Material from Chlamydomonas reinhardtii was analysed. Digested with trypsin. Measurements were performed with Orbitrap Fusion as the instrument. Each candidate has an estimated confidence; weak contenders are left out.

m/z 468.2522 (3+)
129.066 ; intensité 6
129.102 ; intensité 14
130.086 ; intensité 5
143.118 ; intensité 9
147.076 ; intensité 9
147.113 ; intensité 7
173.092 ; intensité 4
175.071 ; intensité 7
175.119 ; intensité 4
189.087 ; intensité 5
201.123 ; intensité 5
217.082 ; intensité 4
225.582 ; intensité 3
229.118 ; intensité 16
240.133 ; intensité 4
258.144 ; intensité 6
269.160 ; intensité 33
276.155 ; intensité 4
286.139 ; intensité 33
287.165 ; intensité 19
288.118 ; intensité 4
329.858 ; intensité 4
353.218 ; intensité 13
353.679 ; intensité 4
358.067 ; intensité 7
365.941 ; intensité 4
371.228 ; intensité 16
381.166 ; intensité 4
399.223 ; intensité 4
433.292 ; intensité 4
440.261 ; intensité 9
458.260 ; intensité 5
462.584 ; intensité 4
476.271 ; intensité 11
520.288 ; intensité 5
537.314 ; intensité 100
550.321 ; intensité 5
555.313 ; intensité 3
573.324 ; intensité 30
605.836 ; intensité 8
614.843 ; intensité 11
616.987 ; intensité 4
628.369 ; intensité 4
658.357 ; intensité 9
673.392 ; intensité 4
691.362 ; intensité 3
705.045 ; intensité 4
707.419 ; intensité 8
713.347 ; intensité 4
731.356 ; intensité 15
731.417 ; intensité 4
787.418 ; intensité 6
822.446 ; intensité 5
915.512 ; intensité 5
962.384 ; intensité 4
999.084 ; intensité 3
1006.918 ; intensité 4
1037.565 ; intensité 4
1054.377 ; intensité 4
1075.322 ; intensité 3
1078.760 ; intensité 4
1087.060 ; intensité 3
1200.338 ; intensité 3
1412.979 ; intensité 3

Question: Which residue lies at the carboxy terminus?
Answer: Lysine (K)

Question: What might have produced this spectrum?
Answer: SSEALKDVPSLEK
Match confidence: confident

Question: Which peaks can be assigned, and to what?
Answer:
- y1-H2O, 129.10
- y1-NH3, 130.09
- a2, 147.08
- y1, 147.11
- b2, 175.07
- y2-H2O, 258.14
- y2, 276.16
- y5 2+, 287.17
- internal SEA, 288.12
- y3-H2O, 371.23
- y8 2+, 458.26
- y4, 476.27
- y10 2+, 550.32
- y5-H2O, 555.31
- y5, 573.32
- y11-H2O 2+, 605.84
- y11 2+, 614.84
- y12 2+, 658.36
- b7-H2O, 713.35
- b7, 731.36
- y7, 787.42
- y8, 915.51

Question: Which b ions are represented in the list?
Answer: b2 and b7.

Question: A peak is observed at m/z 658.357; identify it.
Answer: The peak at m/z 658.357 is the ion y12 2+, which here means the last 12 residues (SEALKDVPSLEK), charge 2+.

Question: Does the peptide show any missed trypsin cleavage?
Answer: Cleavage did not occur after K6; the total is 1.